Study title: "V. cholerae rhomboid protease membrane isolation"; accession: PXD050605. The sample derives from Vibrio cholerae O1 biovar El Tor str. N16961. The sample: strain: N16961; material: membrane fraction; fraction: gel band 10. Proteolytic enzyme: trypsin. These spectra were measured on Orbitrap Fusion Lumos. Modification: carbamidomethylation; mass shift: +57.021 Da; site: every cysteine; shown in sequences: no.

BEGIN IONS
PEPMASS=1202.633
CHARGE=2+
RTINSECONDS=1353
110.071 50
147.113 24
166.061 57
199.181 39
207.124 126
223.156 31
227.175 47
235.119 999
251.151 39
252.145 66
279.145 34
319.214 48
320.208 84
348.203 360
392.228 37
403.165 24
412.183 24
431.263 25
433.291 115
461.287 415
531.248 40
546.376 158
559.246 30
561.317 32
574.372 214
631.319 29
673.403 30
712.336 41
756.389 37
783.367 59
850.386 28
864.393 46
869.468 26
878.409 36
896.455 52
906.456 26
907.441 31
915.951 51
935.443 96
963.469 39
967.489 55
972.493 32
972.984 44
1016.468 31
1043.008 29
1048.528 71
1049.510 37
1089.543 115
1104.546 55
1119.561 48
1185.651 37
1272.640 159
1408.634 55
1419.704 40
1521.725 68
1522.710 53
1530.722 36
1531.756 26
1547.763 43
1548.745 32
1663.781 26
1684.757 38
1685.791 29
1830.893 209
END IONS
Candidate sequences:
* LLPHIPADQFPAHALACELYK (almost certain)
Chemical formula: C112H170N28O29S
Bond coverage: 12 of 20
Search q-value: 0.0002
From protein: Tryptophanase (tnaA, Q9KN05)
Protein positions: 367-387
Precursor neutral mass: 2403.251 Da
Order not fixed by the main ion series: P3-H4, P6-D8, P11-A12, C17-Y20
Peaks accounted for: 110.071 [imm(H)], 147.113 [y1], 199.181 [a2], 227.175 [b2], 348.203 [int LPH], 403.165 [int CEL], 412.183 [int PADQ], 433.291 [a4], 461.287 [b4], 546.376 [a5], 561.317 [int PAHALA], 574.372 [b5], 631.319 [int PHIPAD], 712.336 [y5], 783.367 [y6], 896.455 [y7], 907.441 [y16-NH3^2], 915.951 [y16^2], 963.469 [y17-H2O^2], 967.489 [y8], 972.493 [y17^2], 1089.543 [y19^2], 1104.546 [y9], 1272.640 [y11], 1419.704 [y12], 1530.722 [y13-NH3], 1547.763 [y13], 1830.893 [y16]